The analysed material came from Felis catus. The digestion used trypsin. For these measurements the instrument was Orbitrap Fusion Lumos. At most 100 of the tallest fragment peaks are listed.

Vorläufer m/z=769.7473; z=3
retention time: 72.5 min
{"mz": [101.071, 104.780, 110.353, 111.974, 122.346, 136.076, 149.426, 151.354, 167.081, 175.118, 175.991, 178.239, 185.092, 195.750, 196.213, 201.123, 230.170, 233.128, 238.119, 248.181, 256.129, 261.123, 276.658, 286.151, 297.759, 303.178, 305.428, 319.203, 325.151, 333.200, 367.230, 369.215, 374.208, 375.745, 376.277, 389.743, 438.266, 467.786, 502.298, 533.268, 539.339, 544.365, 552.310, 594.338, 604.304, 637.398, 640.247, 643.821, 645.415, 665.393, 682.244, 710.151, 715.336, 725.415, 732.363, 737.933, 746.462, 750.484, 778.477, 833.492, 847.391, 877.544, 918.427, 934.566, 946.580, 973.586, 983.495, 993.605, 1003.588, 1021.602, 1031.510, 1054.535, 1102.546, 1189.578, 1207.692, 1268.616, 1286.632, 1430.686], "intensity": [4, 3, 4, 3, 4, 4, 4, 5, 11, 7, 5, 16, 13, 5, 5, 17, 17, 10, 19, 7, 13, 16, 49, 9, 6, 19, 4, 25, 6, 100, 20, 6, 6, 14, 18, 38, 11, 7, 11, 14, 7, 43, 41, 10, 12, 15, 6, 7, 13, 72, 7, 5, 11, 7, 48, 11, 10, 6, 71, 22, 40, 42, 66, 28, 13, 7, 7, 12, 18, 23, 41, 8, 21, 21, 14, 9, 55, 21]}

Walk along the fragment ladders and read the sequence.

The precursor ion at m/z 769.7473 carries charge 3+, so its neutral mass is 2306.220 Da.

y series read C-terminus first; origin at water plus a proton (19.018):
y1 175.118: +156.100 = R
y2 303.178: +128.060 = Q
y4 533.268: +230.090 = a gap consistent with E + T, or M + V
y5 604.304: +71.036 = A
y6 732.363: +128.059 = Q
y7 847.391: +115.028 = D
y8 918.427: +71.036 = A
y9 1031.510: +113.083 = L/I
y10 1102.546: +71.036 = A
y11 1189.578: +87.032 = S
y12 1286.632: +97.054 = P
y14 1430.686: +144.054 = a gap consistent with G + S
Beyond the last y ion, up to the whole peptide (MH+): 876.54 = a stretch that the mass alone does not identify

b ions: N-terminus first, starting mass one proton (1.007):
b1 367.230: +366.223 = H with the terminal +229.16
b2 438.266: +71.036 = A
b3 552.310: +114.044 = N
b4 665.393: +113.083 = L/I
b5 778.477: +113.084 = L/I
b6 877.544: +99.067 = V
b7 934.566: +57.022 = G
b8 1021.602: +87.036 = S

Reading, N- to C-terminus: [TMT6plex]-HANLLVGSPSALADQA[230.090]QR (unresolved stretches are given as masses). L is written for L/I.

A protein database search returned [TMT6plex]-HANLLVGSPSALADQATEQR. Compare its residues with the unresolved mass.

TE accounts for the 230.090 gap (calc. 230.090).
Its calculated mass is 2306.218 Da, and the precursor gives 2306.220.

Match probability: 0.99
Peak labels: 175.118 [y(1)] | 303.178 [y(2)] | 533.268 [y(4)] | 604.304 [y(5)] | 732.363 [y(6)] | 847.391 [y(7)] | 918.427 [y(8)] | 1031.510 [y(9)] | 1102.546 [y(10)] | 1189.578 [y(11)] | 1286.632 [y(12)] | 643.821 [y(12)²⁺] | 1430.686 [y(14)] | 367.230 [b(1)] | 438.266 [b(2)] | 552.310 [b(3)] | 276.658 [b(3)²⁺] | 665.393 [b(4)] | 333.200 [b(4)²⁺] | 778.477 [b(5)] | 389.743 [b(5)²⁺] | 877.544 [b(6)] | 934.566 [b(7)] | 467.786 [b(7)²⁺] | 1021.602 [b(8)] | 286.151 [y(2)-NH3] | 715.336 [y(6)-NH3] | 1268.616 [y(12)-H2O] | 1003.588 [b(8)-H2O] | 502.298 [b(8)-H2O²⁺] | 594.338 [b(10)-H2O²⁺] | 637.398 [a(4)] | 750.484 [a(5)] | 993.605 [a(8)] | 167.081 [SP-H2O internal] | 185.092 [SP internal] | 238.119 [PSA-H2O internal] | 256.129 [PSA internal] | 369.215 [PSAL internal] | 101.071 [imm Q] | 230.170 [tag ion]